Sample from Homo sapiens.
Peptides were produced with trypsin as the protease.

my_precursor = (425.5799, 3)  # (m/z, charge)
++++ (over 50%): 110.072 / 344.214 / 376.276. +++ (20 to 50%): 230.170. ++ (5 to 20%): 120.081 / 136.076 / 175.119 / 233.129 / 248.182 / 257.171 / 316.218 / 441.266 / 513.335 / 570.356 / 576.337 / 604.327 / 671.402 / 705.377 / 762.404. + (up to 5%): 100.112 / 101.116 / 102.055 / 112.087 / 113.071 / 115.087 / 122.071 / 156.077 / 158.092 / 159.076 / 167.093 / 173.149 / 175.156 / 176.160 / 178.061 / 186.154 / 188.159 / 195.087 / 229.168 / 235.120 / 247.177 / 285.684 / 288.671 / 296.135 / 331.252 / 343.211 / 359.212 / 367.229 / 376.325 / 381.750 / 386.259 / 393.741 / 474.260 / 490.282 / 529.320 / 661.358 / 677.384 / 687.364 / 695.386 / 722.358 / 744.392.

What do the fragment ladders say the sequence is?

The precursor ion at m/z 425.5799 carries charge 3+, so its neutral mass is 1273.718 Da.

y ladder as read from the C-terminus, with water plus a proton (19.018) as the base:
y1 376.276: +357.258 = K(+229.16)
y2 513.335: +137.059 = H
y3 570.356: +57.021 = G
y4 671.402: +101.046 = T
Between the last y ion and the whole peptide (MH+): 603.32 = a stretch that the mass alone does not identify

b ladder, starting at 1.007 for a proton, read from the N-terminus:
b1 344.214: +343.207 = N with the terminal +229.16
b2 441.266: +97.052 = P
b3 604.327: +163.061 = Y
b4 705.377: +101.050 = T
b5 762.404: +57.027 = G
Difference between MH+ less water and the last b ion: 494.31 = possibly H + K(+229.16) (order not shown)

The match is the peptide [TMT6plex]-NPYTGHK[TMT6plex]. Its calculated mass is 1273.718 Da.

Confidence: 99%
Annotation: 344.21 = b1, 110.07 = immonium H, 376.28 = y1, 230.17 = tag ion, 570.36 = y3, 513.34 = y2, 441.27 = b2, 136.08 = immonium Y, 604.33 = b3, 316.22 = a1, 576.34 = a3, 257.17 = y2^2+, 671.40 = y4, 705.38 = b4, 762.40 = b5, 167.09 = internal-GH-CO, 159.08 = internal-TG, 195.09 = internal-GH, 744.39 = b5-H2O, 285.68 = y3^2+, 677.38 = a4, 296.14 = internal-TGH, 687.36 = b4-H2O